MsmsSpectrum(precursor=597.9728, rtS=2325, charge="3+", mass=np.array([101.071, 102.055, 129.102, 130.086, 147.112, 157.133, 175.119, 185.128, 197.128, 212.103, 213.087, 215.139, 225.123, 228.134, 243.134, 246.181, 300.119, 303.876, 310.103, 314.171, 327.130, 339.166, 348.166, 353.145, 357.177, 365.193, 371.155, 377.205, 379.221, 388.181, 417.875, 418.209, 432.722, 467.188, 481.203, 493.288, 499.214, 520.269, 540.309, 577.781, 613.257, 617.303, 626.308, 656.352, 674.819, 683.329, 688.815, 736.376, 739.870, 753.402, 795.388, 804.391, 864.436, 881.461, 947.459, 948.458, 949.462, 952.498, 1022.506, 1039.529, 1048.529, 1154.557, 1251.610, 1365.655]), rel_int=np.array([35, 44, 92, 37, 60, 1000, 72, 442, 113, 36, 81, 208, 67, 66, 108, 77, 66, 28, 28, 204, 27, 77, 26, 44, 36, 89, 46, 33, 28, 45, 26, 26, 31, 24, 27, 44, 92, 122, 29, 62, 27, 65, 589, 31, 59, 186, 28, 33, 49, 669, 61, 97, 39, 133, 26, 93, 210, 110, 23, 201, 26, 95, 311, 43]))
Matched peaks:
175.119 y1
365.193 y2
493.288 y3
656.352 y4
753.402 y5
377.205 y5++
881.461 y6
952.498 y7
1039.529 y8
520.269 y8++
1154.557 y9
577.781 y9++
1251.610 y10
626.308 y10++
1365.655 y11
683.329 y11++
739.870 y12++
804.391 y13++
185.128 b2
314.171 b3
348.166 y2-NH3
736.376 y5-NH3
864.436 y6-NH3
432.722 y6-NH3++
1022.506 y8-NH3
617.303 y10-H2O++
674.819 y11-NH3++
795.388 y13-H2O++
157.133 a2
212.103 int NP
213.087 int PD
215.139 int IE-CO
225.123 int IE-H2O
228.134 int IN
243.134 int IE
300.119 int PDS
327.130 int NPD
339.166 int EIN-H2O
357.177 int EIN
371.155 int PDSA
499.214 int PDSAQ
101.071 imm Q
102.055 imm E
Rank 1: AIEINPDSAQPYKW[Trp->Kynurenin]R
Conf.: 90%
Monoisotopic mass: 1790.8951 Da | Precursor mass error: +0.8 ppm | Matched intensity: 84% | Bond coverage: 13 of 14 | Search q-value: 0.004 | Observed mass: 1790.897 Da | Residues the ladder does not order: A1-I2

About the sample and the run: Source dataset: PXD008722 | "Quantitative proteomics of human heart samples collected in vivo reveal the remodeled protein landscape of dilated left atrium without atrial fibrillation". The specimen is from Homo sapiens. The sample: material: right atrium biopsy; clinical group: mitral valve regurgitation; fraction: 10. Protease used: trypsin. Measured on Q Exactive (HCD).